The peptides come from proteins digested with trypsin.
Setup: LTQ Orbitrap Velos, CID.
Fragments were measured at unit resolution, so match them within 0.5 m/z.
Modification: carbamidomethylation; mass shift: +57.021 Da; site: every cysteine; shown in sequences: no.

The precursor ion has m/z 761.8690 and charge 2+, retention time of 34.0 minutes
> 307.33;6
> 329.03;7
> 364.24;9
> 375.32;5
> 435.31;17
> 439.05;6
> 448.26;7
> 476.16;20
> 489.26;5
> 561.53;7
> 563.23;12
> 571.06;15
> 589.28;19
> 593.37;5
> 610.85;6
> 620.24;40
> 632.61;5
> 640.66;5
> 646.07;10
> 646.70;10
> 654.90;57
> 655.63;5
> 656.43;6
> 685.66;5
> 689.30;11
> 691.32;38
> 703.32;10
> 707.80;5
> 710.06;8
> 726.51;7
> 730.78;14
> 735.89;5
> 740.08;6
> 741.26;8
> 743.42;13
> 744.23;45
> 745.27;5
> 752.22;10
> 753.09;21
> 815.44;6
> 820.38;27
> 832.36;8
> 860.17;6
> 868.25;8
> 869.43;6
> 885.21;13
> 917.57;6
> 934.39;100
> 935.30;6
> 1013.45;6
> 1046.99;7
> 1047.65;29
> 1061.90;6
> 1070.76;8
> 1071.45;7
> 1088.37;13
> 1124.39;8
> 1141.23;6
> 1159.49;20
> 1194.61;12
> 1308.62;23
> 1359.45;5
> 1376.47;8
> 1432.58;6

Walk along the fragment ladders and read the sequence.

Precursor: m/z 761.8690; charge: 2+; neutral mass: 1521.723 Da.

y ladder, read from the C-terminal end, beginning with water plus a proton (19.018):
y? 364.24: +345.22 = a gap of unknown composition
y? 435.31: +71.07 = A
y? 563.23: +127.92 = K/Q
y? 620.24: +57.01 = G
y? 691.32: +71.08 = A
y? 820.38: +129.06 = E
y? 934.39: +114.01 = N
y? 1047.65: +113.26 = L/I
y? 1194.61: +146.96 = F
y? 1308.62: +114.01 = N
Taking the last y ion from MH+ leaves 214.11 = maybe D + V, or L/I + T; order not shown

From the N-terminus, the b series, with one proton (1.007) as its origin:
b? 329.03: +328.02 = a gap of unknown composition
b? 476.16: +147.13 = F
b? 589.28: +113.12 = L/I
b? 703.32: +114.04 = N
b? 832.36: +129.04 = E
b? 1088.37: +256.01 = a mass that would fit K/Q + K/Q
b? 1159.49: +71.12 = A
b? 1376.47: +216.98 = maybe C(+57.02) + G; order not shown
From the last b ion to the whole peptide (MH+ - H2O): 128.25 = K/Q

Sequence with mass gaps: (214.11 Da)NFLNEAG(K/Q)A(216.98 Da)(K/Q). L = Leu or Ile.

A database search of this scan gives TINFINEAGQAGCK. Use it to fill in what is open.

214.11: TI, 214.132 by calculation
216.98: GC[Carbamidomethyl], 217.052 by calculation
The whole peptide comes to 1521.725 Da, against 1521.723 measured.

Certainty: 99%
Matched peaks: y9 = 934.39, y12++ = 654.90, y6 = 620.24, y7 = 691.32, y10 = 1047.65, y8 = 820.38, y12 = 1308.62, parent-H2O++ = 753.09, b4 = 476.16, b11 = 1159.49, b5 = 589.28, y4 = 435.31, b10 = 1088.37, y5 = 563.23, y11 = 1194.61, b6 = 703.32, y3 = 364.24, b13 = 1376.47, b7 = 832.36, b3 = 329.03, a4 = 448.26, b10-NH3 = 1071.45, b7-NH3 = 815.44, y9 iso1 = 935.30